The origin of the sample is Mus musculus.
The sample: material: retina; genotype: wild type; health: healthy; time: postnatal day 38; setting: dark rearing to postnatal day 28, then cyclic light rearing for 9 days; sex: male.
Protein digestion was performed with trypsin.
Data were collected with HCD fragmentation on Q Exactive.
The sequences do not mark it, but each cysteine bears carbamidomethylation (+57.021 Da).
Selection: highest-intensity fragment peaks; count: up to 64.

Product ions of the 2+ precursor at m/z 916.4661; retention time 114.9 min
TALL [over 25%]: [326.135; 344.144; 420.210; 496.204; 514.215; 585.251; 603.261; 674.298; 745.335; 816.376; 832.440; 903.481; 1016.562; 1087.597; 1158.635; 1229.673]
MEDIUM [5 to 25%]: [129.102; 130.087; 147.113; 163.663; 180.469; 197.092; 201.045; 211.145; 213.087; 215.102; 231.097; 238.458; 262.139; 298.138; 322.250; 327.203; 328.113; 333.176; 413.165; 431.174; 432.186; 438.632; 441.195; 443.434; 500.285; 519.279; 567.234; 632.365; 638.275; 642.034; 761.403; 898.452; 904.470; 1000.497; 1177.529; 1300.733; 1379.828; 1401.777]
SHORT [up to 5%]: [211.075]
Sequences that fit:
- (ac)-ATESTAAAAIAAELVSADK	confident, 99%
Mods: acetylation on the N-terminus
Monoisotopic mass: 1830.9211 Da
From protein: Nuclear autoantigenic sperm protein (Nasp, Q99MD9)
Protein positions: 2-20
Order not shown by the fragments: A1-T2, T5-A6
Labelled peaks: 147.113 is y1 | 262.139 is y2 | 333.176 is y3 | 420.210 is y4 | 519.279 is y5 | 632.365 is y6 | 761.403 is y7 | 832.440 is y8 | 903.481 is y9 | 1016.562 is y10 | 1087.597 is y11 | 1158.635 is y12 | 1229.673 is y13 | 215.102 is b2 | 344.144 is b3 | 431.174 is b4 | 603.261 is b6 | 674.298 is b7 | 745.335 is b8 | 816.376 is b9 | 1000.497 is b11 | 129.102 is y1-H2O | 130.087 is y1-NH3 | 197.092 is b2-H2O | 326.135 is b3-H2O | 413.165 is b4-H2O | 514.215 is b5-H2O | 585.251 is b6-H2O | 213.087 is internal TE-H2O | 231.097 is internal TE | 327.203 is internal AAAI